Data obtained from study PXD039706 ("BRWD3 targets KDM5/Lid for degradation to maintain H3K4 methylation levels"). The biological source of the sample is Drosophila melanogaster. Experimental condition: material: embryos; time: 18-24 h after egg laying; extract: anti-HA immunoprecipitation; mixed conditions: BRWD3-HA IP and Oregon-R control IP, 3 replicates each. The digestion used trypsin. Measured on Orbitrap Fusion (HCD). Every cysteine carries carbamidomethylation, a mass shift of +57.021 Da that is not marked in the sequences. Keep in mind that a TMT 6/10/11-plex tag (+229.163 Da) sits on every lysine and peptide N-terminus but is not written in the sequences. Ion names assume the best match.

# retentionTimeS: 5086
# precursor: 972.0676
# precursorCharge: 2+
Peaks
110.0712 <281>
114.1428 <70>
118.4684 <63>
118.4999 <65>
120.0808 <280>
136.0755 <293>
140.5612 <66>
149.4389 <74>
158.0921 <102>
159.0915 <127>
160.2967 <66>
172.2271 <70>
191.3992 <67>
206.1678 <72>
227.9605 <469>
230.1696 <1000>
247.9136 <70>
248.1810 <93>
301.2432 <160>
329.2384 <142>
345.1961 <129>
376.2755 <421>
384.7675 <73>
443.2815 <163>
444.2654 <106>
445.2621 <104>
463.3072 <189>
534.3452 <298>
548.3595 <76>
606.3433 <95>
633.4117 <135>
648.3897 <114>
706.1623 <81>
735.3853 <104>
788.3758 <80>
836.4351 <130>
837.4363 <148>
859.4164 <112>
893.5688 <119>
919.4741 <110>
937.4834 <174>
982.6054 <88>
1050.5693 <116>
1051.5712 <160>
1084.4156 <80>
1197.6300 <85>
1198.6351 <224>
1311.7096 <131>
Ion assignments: immonium F (120.0808) | immonium Y (136.0755) | cleaved tag (230.1696) | a1 (301.2432) | b1 (329.2384) | y1 (376.2755) | b2 (443.2815) | y2 (463.3072) | y3 (534.3452) | b3 (606.3433) | y4 (633.4117) | b4 (735.3853) | b5 (836.4351) | y6 (893.5688) | b6-H2O (919.4741) | b6 (937.4834) | b7 (1050.5693) | b8 (1197.6300)
Leading candidate: VNYETTLFIVASK (99%)
Formula: C85[13C]8H149N17[15N]2O25
Monoisotopic mass: 1942.1181 Da
Mass error: +1.3 ppm
Matched intensity: 54%
Protein's organism: Drosophila melanogaster